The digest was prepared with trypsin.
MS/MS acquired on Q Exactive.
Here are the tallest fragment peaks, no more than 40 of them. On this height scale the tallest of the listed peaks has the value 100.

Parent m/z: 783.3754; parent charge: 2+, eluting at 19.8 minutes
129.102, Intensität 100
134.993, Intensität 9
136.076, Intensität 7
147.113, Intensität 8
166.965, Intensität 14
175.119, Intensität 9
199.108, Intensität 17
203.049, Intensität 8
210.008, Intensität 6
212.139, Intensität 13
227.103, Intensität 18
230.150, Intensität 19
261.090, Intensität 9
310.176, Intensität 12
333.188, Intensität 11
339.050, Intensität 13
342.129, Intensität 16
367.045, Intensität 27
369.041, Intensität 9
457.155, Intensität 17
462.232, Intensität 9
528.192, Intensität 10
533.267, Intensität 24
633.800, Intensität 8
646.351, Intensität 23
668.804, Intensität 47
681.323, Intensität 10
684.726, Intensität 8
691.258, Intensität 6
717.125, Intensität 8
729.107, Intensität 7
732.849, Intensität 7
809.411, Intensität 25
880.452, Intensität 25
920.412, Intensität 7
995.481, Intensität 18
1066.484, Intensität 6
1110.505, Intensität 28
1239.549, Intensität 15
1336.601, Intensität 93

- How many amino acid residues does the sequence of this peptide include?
  14 amino acid residues.

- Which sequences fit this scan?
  {"TKPEDDAYLAETGR": "99%"}

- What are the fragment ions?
  175.119 = y1 +R, 333.188 = y3 +TG, 462.232 = y4 +E, 533.267 = y5 +A, 646.351 = y6 +L, 809.411 = y7 +Y, 880.452 = y8 +A, 995.481 = y9 +D, 1110.505 = y10 +D, 1239.549 = y11 +E, 1336.601 = y12 +P, 668.804 = y12++, 732.849 = y13++ +K, 230.150 = b2 +TK, 212.139 = b2-H2O, 310.176 = b3-NH3, 199.108 = int(PE-CO), 227.103 = int(PE), 342.129 = int(PED), 457.155 = int(PEDD), 528.192 = int(PEDDA), 691.258 = int(PEDDAY), 136.076 = immonium Y

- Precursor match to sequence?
  Error -0.4 ppm vs. calculated m/z 783.3757.